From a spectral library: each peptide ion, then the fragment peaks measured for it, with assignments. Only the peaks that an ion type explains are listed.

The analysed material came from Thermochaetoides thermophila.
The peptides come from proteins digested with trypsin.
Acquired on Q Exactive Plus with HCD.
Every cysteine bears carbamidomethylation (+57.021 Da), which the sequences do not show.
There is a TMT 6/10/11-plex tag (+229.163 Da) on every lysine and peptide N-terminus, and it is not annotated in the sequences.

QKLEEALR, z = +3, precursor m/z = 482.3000
158.09 = 17 [y1-NH3]
175.12 = 75 [y1]
230.17 = 47 [intact tag]
414.79 = 10 [b3(2+)]
476.63 = 15 [precursor-NH3(3+)]
479.31 = 36 [b4(2+)]
488.28 = 18 [y4]
543.83 = 94 [b5(2+)]
579.35 = 100 [b6(2+)]
635.89 = 34 [b7(2+)]
730.41 = 12 [y6]
Reliability: confident